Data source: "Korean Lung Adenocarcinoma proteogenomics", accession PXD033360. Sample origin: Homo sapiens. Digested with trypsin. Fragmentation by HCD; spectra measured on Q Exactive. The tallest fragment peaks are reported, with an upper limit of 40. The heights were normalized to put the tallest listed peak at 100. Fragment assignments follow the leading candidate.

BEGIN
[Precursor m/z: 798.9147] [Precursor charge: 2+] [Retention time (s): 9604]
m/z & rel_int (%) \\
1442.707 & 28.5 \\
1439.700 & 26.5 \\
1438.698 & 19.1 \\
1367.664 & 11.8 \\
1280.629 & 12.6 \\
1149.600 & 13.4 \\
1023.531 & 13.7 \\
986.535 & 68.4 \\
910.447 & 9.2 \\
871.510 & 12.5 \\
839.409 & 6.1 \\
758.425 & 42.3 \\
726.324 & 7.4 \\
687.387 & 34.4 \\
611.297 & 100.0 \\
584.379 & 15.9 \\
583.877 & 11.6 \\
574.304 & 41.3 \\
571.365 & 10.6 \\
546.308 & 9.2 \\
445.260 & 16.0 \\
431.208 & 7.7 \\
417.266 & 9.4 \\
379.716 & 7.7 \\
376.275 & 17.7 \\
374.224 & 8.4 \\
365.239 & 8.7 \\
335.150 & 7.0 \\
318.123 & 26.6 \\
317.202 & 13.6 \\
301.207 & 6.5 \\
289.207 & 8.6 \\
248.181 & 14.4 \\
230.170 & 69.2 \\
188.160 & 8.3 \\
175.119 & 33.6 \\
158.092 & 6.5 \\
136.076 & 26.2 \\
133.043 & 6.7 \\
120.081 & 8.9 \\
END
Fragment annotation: 175.119 y1 | 335.150 y2 | 611.297 y4 | 726.324 y5 | 839.409 y6 | 910.447 y7 | 1023.531 y8 | 1280.629 y11 | 317.202 b1 | 374.224 b2 | 445.260 b3 | 574.304 b4 | 687.387 b5 | 758.425 b6 | 871.510 b7 | 986.535 b8 | 1149.600 b9 | 158.092 y1-NH3 | 318.123 y2-NH3 | 431.208 y3-NH3 | 289.207 a1 | 417.266 a3 | 546.308 a4 | 133.043 C(cam) immonium | 136.076 Y immonium | 230.170 whole tag
Possible identities:
#1 [+229.1629]-SGAELALDYLC[+57.0215]R	firm, 99%
Elemental formula: C66[13C]4H114N17[15N]O22S | Mass error: -2.0 ppm | Share of listed intensity explained: 76% | Cleavages seen: 11 of 11 | Order taken from the database: none